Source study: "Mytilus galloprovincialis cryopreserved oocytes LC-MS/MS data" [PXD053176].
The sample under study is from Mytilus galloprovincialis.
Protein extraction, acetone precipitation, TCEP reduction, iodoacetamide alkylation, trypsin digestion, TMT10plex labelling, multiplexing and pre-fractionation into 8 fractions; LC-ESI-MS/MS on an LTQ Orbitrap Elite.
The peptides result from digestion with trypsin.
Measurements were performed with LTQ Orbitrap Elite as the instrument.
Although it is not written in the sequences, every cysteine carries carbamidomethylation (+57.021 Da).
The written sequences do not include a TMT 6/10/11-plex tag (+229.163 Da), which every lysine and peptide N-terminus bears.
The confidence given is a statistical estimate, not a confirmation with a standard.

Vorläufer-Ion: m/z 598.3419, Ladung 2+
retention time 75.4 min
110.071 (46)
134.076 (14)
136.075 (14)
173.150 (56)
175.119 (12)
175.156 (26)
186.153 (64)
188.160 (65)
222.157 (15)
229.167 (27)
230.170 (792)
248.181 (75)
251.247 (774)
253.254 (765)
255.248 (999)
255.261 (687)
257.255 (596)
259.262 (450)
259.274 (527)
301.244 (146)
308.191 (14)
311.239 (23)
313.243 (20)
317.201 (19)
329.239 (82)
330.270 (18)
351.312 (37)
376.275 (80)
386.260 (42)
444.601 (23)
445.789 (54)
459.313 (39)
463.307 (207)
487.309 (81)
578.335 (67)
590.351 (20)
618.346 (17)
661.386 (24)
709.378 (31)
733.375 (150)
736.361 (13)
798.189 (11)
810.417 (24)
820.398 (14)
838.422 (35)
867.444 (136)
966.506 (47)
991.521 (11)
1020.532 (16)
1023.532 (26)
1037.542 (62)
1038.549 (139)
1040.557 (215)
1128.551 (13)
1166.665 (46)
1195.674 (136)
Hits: {"VGTMDSK": "probable, 90%"}
Explained intensity: 25%
Backbone bonds with an ion: 6 of 6
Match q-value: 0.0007
Source protein: Neural cell adhesion molecule (MGAL_10B029499, A0A8B6EE91)
Taxon: Mytilus galloprovincialis
Precursor neutral mass: 1194.669 Da
Ions assigned: y1 = 376.275, y2 = 463.307, y3 = 578.335, y4 = 709.378, y5 = 810.417, y6 = 867.444, b1 = 329.239, b2 = 386.260, b3 = 487.309, b4 = 618.346, b5 = 733.375, a1 = 301.244, a3 = 459.313, a4 = 590.351, prec = 1195.674, cleaved tag = 230.170